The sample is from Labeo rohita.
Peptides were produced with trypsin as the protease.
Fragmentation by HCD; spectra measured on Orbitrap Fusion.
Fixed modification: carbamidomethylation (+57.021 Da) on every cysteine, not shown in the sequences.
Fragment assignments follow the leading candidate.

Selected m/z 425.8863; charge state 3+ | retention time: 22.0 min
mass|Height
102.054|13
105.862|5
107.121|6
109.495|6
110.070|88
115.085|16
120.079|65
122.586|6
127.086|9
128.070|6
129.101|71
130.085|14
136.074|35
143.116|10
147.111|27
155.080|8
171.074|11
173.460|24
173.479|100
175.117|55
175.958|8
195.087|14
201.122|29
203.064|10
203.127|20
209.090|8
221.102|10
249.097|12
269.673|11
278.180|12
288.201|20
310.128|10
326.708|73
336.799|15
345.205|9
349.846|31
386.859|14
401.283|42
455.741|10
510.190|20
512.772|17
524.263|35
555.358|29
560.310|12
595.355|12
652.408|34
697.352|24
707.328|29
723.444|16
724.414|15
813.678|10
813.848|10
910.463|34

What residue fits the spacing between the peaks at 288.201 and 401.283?
The spacing of 113.082 matches leucine or isoleucine (L/I), whose residue mass is 113.084.

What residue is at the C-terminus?
R = arginine.

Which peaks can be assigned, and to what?
E immonium 102.054
H immonium 110.070
y1 175.117
a2 201.122
y4^2 269.673
y2 288.201
y9^3 349.846
y3 401.283
y8^2 455.741
y9^2 524.263
y5 595.355
y6 724.414
y8 910.463

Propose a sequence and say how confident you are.
VEHGEEGHLIR
Reliability: 99%
Alternatives: none in contention